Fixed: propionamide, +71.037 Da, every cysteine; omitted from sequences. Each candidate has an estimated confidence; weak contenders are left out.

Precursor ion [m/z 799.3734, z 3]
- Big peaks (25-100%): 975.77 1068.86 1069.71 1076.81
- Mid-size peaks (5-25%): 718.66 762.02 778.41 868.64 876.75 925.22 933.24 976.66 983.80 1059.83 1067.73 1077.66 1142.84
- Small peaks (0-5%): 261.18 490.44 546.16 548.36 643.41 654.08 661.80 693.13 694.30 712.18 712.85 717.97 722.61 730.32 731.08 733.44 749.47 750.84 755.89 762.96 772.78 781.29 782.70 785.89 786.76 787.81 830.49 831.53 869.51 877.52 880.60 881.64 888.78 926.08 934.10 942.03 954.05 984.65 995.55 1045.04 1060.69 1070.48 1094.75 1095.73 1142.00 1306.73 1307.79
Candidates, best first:
#1 IM[Oxidation]WTLYEHPDVDFQDLAMR - 99%
Mods: oxidation on M2
Molecular formula: C108H158N26O32S2
Mass error: +0.3 ppm
Intensity explained: 45%
Bond coverage: 12 of 18
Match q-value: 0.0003
Source protein: Aldehyde-alcohol dehydrogenase (adhE1, Q184F6)
Protein positions: 558-576
Organism: Clostridioides difficile
Observed mass: 2395.098 Da
Order taken from the database: P9-V11, Q14-D15, L16-R19
Assignments:
m/z 490.44: y4
m/z 654.08: y11(2+)
m/z 712.85: y17(3+)
m/z 722.61: y12(2+)
m/z 733.44: y6
m/z 762.02: y18(3+)
m/z 786.76: y13(2+)
m/z 868.64: y14(2+)
m/z 880.60: y7
m/z 881.64: y7 iso1
m/z 925.22: y15(2+)
m/z 954.05: b15(2+)
m/z 975.77: y16(2+)
m/z 995.55: y8
m/z 1059.83: y17-H2O(2+) or y17-NH3(2+)
m/z 1068.86: y17(2+)
m/z 1142.00: y18(2+)
m/z 1306.73: y11
m/z 1307.79: y11 iso1

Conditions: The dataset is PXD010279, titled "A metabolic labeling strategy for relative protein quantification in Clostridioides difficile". Sample species: Clostridioides difficile 630. The sample: strain: 630Δerm; material: cells; extract: cytosolic protein fraction; medium: brain heart infusion (BHI) complex medium; time: late exponential phase; internal standard: 15N-labelled cells grown on 15N-CDCM. Digest: trypsin. These are CID spectra acquired on LTQ Orbitrap Velos. Fragment tolerance: 0.5 m/z.